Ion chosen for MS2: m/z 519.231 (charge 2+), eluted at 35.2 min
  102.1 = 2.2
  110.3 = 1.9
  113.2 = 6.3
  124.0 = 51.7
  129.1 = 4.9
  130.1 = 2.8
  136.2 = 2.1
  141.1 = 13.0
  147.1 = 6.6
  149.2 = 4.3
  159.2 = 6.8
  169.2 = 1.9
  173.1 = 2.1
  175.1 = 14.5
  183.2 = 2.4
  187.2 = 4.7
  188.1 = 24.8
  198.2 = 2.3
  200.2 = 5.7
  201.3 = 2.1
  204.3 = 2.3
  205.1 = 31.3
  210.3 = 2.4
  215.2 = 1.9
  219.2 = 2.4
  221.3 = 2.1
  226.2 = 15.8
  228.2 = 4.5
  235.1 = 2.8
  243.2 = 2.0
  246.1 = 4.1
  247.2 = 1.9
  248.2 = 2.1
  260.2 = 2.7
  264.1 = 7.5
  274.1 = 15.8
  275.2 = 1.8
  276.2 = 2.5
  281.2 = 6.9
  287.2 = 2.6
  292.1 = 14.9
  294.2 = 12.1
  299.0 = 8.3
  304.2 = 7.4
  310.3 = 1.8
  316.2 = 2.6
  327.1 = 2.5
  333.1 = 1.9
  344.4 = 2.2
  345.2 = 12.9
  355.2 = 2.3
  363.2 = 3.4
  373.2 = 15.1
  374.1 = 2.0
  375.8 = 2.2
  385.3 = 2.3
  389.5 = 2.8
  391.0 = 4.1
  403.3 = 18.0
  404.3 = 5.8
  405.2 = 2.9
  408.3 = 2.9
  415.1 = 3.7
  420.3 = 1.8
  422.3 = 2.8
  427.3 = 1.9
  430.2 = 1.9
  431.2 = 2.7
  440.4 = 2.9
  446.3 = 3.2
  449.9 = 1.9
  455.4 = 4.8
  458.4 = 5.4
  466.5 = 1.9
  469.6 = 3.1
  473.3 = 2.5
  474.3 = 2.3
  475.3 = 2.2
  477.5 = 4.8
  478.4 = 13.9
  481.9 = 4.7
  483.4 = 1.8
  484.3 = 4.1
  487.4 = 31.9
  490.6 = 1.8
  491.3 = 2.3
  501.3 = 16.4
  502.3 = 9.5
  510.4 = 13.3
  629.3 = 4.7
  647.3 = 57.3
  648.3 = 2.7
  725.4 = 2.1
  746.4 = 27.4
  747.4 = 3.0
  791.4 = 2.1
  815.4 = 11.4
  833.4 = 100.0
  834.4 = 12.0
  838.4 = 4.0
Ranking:
- GM[Oxidation]SVEDVER: 99%
Share of listed intensity explained: 52% | Backbone bonds with an ion: 6 of 8 | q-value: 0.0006 | Measured neutral mass: 1036.447 Da | Residues whose order the peaks leave open: G1-M2, E5-D6
Assignments: y1 175.1 | b2-NH3 188.1 | b2 205.1 | a3 264.1 | b3-H2O 274.1 | b3 292.1 | y2 304.2 | b4-H2O 373.2 | b4-H2O M+1 374.1 | y3-H2O 385.3 | y3 403.3 | y3 M+1 404.3 | y4-NH3 501.3 | p-H2O++ 510.4 | y5-H2O 629.3 | y5 647.3 | y5 M+1 648.3 | y6 746.4 | y6 M+1 747.4 | y7-H2O 815.4 | y7 833.4 | y7 M+1 834.4

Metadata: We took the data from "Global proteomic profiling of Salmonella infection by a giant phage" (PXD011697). The sample: organism: Salmonella enterica serovar Typhimurium; material: cells; medium: M9CA medium with glucose. Protein digestion was performed with trypsin. MS used: Orbitrap Fusion Lumos. The fragment scans are low resolution (about ±0.5 m/z).